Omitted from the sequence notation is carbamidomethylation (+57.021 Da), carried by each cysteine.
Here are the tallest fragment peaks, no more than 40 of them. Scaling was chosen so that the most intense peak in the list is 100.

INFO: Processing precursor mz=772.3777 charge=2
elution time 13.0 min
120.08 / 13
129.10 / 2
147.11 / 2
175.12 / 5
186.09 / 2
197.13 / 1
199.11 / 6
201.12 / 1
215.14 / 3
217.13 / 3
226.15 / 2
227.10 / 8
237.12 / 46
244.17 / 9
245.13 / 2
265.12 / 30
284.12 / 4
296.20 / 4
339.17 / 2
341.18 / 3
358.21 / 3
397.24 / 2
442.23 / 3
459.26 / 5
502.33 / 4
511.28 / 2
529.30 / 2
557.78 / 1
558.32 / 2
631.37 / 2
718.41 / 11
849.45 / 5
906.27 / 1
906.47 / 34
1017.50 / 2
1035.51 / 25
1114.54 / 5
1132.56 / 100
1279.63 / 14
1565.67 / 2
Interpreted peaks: y1 +R (175.12) | y4 +TLI (502.33) | y5 +E (631.37) | y6 +S (718.41) | y7 +M (849.45) | y8 +G (906.47) | y9 +E (1035.51) | y10 +P (1132.56) | y11 +F (1279.63) | b2 +TY (265.12) | y9-H2O (1017.50) | y10-H2O (1114.54) | y10-H2O++ (557.78) | a2 (237.12) | TL-H2O internal (197.13) | PE-CO internal (199.11) | TL internal (215.14) | FP-CO internal (217.13) | PE internal (227.10) | FP internal (245.13) | PEG internal (284.12) | F immonium (120.08)
Call: TYFPEGMSETLIR (confidence 0.99)
Modifications: none
Formula: C69H106N16O22S
Calculated mass: 1542.7388 Da
Explained intensity: 87%
Backbone bonds with an ion: 9 of 12
Precursor neutral mass: 1542.741 Da
Stretches of unproven order: T1-Y2, T10-I12

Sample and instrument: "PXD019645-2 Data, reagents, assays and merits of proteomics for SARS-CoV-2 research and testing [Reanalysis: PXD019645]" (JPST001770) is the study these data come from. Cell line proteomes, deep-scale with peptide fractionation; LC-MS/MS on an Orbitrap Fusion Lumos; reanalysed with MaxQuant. Proteins were cut into peptides with trypsin. Measurements were performed with Orbitrap Fusion Lumos as the instrument.